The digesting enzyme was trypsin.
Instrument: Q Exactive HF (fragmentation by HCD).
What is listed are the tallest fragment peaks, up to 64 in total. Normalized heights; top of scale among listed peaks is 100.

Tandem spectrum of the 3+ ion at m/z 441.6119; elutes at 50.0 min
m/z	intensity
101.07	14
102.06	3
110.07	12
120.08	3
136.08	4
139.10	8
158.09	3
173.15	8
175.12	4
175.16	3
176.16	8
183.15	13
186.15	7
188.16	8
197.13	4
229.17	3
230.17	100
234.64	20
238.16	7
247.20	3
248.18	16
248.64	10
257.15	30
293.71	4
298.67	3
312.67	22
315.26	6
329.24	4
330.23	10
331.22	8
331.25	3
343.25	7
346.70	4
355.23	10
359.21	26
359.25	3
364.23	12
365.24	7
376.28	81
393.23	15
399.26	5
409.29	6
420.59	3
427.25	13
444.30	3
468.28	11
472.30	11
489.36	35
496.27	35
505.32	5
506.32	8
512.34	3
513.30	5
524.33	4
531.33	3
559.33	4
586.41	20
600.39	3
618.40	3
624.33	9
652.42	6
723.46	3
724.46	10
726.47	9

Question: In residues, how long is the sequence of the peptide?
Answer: Residues: 7.

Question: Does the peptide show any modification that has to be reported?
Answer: Yes, the peptide carries a TMT 6/10/11-plex tag on the N-terminus and a TMT 6/10/11-plex tag on K7.

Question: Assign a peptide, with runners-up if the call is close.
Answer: [TMT6plex]-EHQLPIK[TMT6plex] (prob. 0.95)

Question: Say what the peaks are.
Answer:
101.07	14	immonium Q
102.06	3	immonium E
110.07	12	immonium H
120.08	3	?
136.08	4	?
139.10	8	?
158.09	3	?
173.15	8	?
175.12	4	?
175.16	3	?
176.16	8	?
183.15	13	?
186.15	7	?
188.16	8	?
197.13	4	?
229.17	3	?
230.17	100	cleaved tag
234.64	20	?
238.16	7	?
247.20	3	?
248.18	16	?
248.64	10	b2^2
257.15	30	?
293.71	4	y3^2
298.67	3	?
312.67	22	b3^2
315.26	6	?
329.24	4	?
330.23	10	?
331.22	8	a1
331.25	3	?
343.25	7	?
346.70	4	?
355.23	10	?
359.21	26	b1
359.25	3	y1-17
364.23	12	?
365.24	7	?
376.28	81	y1
393.23	15	?
399.26	5	?
409.29	6	?
420.59	3	?
427.25	13	?
444.30	3	?
468.28	11	a2
472.30	11	?
489.36	35	y2
496.27	35	b2
505.32	5	?
506.32	8	?
512.34	3	?
513.30	5	?
524.33	4	?
531.33	3	?
559.33	4	?
586.41	20	y3
600.39	3	?
618.40	3	?
624.33	9	b3
652.42	6	?
723.46	3	?
724.46	10	?
726.47	9	?

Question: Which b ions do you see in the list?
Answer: b1, b2 and b3.